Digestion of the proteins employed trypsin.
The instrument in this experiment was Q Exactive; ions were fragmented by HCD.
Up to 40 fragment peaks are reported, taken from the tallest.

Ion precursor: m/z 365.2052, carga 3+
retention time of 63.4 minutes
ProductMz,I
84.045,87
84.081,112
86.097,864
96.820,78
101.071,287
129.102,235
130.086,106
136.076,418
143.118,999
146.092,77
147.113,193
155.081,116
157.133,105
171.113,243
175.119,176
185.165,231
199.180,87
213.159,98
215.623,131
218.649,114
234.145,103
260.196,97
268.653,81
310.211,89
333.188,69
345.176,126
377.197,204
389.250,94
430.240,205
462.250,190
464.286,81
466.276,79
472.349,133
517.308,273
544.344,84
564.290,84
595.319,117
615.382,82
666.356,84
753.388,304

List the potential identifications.
AVGLSAEYKR
Estimated probability: 0.99
Other candidates: none close

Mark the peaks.
y1 = 175.12, y3 = 466.28, y4 = 595.32, y5 = 666.36, y6 = 753.39, y6++ = 377.20, y8++ = 462.25, b2 = 171.11, a2 = 143.12, immonium E-H2O = 84.05, immonium K-NH3 = 84.08, immonium L/I = 86.10, immonium Y = 136.08

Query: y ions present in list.
y1, y3, y4, y5, y6 and y8.

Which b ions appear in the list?
b2.